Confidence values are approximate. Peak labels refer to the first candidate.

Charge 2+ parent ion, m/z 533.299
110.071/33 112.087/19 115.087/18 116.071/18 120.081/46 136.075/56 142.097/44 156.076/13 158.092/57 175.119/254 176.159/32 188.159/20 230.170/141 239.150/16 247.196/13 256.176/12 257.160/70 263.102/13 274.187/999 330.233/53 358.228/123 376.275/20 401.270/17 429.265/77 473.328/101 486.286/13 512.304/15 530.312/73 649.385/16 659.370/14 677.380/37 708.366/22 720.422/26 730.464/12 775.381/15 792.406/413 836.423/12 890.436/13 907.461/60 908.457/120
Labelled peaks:
175.119	y1
274.187	y2
708.366	y6
358.228	b1
429.265	b2
530.312	b3
677.380	b4
792.406	b5
158.092	y1-17
256.176	y2-18
257.160	y2-17
512.304	b3-18
659.370	b4-18
775.381	b5-17
330.233	a1
401.270	a2
649.385	a4
263.102	int(FD)
112.087	immonium R-17
120.081	immonium F
230.170	tag ion
Possible sequences:
1. [TMT6plex]-QATFDVR (very strong, 99%)
PTMs: a TMT 6/10/11-plex tag on the N-terminus
Molecular formula: C44[13C]4H77N12[15N]O14
Calculated monoisotopic mass: 1064.5817 Da
Cleavages seen: 6 of 6
Protein: Acyl-coenzyme A oxidase (NEMVEDRAFT_v1g237514, A7STV6)

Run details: Sample from Nematostella vectensis. Conditions of this sample: material: decellularized mesoglea (extracellular matrix). The digest was prepared with trypsin. Analysis was carried out on Q Exactive.